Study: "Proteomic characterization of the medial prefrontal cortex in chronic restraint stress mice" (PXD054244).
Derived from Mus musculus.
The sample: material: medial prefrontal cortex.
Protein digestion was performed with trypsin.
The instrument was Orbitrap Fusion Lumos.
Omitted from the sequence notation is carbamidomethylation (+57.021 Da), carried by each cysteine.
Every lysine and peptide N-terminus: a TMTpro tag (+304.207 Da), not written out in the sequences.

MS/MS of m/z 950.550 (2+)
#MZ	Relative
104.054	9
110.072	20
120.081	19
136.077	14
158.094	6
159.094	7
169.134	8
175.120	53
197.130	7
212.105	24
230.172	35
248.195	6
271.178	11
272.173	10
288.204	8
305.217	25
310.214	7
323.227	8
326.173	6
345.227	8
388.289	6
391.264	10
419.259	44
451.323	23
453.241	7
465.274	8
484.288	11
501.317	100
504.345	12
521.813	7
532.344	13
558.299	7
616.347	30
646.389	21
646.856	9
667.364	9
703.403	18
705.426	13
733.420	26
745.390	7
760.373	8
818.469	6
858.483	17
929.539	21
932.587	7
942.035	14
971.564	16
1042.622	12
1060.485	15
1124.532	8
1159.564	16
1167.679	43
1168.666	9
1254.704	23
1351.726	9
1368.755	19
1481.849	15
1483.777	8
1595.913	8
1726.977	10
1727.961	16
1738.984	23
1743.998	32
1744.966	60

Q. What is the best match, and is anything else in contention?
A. {"NLNSPVLLEDNVLR": 0.99}

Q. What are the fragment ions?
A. y1 (175.120), y2 (288.204), y4 (501.317), y5 (616.347), y6 (745.390), y7 (858.483), y8 (971.564), y10 (1167.679), y11 (1254.704), y12 (1368.755), y13 (1481.849), b1 (419.259), b2 (532.344), b3 (646.389), b4 (733.420), b6 (929.539), b7 (1042.622), y1-NH3 (158.094), y2-NH3 (271.178), y4-NH3 (484.288), y12-NH3 (1351.726), a1 (391.264), a2 (504.345), a4 (705.426), precursor-NH3++ (942.035), int PV-CO (169.134), int PV (197.130), int PVL (310.214), whole tag (305.217)

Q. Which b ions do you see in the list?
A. b1, b2, b3, b4, b6 and b7.

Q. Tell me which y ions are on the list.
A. y1, y2, y4, y5, y6, y7, y8, y10, y11, y12 and y13.

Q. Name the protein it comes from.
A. Phosphatidylinositol glycan anchor biosynthesis, class G (Pigg, D3Z3Y1), residues 136 to 149.

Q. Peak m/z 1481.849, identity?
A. Assignment for m/z 1481.849: y13, i.e. the last 13 residues (LNSPVLLEDNVLR), charge 1+.